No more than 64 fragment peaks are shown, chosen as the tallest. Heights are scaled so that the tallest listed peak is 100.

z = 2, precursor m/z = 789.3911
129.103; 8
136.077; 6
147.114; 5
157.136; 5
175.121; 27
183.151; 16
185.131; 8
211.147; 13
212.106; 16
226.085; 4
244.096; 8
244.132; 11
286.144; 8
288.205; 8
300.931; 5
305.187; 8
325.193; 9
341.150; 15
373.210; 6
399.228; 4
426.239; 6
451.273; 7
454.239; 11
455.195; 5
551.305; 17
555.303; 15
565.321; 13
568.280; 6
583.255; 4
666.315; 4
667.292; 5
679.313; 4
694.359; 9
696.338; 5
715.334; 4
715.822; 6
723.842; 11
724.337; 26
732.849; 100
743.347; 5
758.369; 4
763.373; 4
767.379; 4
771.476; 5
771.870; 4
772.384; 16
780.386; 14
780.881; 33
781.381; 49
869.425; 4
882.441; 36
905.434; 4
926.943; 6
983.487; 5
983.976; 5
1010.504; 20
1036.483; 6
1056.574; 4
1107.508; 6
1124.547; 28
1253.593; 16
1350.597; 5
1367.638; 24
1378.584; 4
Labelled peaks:
175.12 y1 +R
288.21 y2 +L
451.27 y3 +Y
565.32 y4 +N
694.36 y5 +E
882.44 y7 +TS
1010.50 y8 +Q
1124.55 y9 +N
1253.59 y10 +E
1367.64 y11 +N
732.85 y12^2 +P
211.15 b2 +LP
325.19 b3 +N
454.24 b4 +E
568.28 b5 +N
696.34 b6 +Q
763.37 y6-H2O
1107.51 y9-NH3
1350.60 y11-NH3
723.84 y12-H2O^2
724.34 y12-NH3^2
679.31 b6-NH3
183.15 a2
426.24 a4
780.39 precursor-H2O^2
780.88 precursor-NH3^2
212.11 internal PN
226.09 internal NE-H2O
244.10 internal NE
341.15 internal PNE
455.20 internal PNEN
583.26 internal PNENQ
136.08 imm. Y
781.38 precursor-NH3^2 iso1
Peptide: LPNENQTSENYLR
ID confidence: 99%
Next best: none found
Mods: none
Precursor error: +12.4 ppm
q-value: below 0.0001
Measured neutral mass: 1576.768 Da
Order not fixed by the main ion series: T7-S8

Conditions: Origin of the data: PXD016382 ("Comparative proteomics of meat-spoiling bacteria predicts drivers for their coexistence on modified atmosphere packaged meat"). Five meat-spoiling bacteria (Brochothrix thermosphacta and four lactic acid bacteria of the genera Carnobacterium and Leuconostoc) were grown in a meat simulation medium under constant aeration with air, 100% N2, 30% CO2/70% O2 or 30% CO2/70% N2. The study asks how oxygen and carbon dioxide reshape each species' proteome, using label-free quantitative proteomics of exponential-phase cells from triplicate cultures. Protease used: trypsin. Instrument and fragmentation method: Q Exactive HF-X, HCD.